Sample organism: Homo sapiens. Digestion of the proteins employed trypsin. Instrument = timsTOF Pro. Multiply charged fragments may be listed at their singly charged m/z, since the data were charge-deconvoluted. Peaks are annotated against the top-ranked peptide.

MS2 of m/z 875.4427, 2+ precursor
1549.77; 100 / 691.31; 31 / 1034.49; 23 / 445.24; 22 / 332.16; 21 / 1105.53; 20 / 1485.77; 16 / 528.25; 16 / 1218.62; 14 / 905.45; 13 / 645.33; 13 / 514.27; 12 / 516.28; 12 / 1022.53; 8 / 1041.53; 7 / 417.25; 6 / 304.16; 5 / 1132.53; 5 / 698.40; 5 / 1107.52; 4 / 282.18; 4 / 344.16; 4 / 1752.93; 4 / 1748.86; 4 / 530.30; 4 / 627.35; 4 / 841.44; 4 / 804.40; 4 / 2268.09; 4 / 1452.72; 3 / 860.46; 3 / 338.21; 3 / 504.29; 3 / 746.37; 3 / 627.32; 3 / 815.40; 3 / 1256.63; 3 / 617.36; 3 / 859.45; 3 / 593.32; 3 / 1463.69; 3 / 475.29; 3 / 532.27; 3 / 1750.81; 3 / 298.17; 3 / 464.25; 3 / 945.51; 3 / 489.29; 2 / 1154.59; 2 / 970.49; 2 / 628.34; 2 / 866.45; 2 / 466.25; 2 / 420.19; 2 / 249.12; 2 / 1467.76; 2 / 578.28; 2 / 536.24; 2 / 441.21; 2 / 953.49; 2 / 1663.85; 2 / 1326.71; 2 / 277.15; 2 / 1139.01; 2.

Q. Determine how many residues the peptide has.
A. Number of residues: 15.

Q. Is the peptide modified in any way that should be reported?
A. Yes, the peptide has oxidation on M14.

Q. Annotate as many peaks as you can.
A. 298.17 = b3; 445.24 = int. IPAY; 464.25 = y4-CH4SO; 504.29 = a5; 514.27 = b5-H2O; 516.28 = int. PAYLA; 528.25 = y4; 532.27 = b5; 627.32 = y5-CH4SO; 627.35 = b6-H2O; 645.33 = int. PAYLAE; 691.31 = y5; 698.40 = b7-H2O; 804.40 = y6; 866.45 = precursor-H2O++; 905.45 = y7; 970.49 = y8-CH4SO; 1034.49 = y8; 1041.53 = y9-CH4SO; 1105.53 = y9; 1218.62 = y10; 1452.72 = y12; 1485.77 = y13-CH4SO; 1549.77 = y13

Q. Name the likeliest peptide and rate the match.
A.
1. SIPAYLAETLYYAM[+15.9949]K	99%

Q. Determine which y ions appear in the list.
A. y4, y5, y6, y7, y8, y9, y10, y12 and y13.

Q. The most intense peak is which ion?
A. m/z: 1549.77 | Ion: y13 | Description: the last 13 residues (PAYLAETLYYAMK), charge 1+

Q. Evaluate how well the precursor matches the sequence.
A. The error is +0.8 ppm, given a calculated m/z of 875.4420.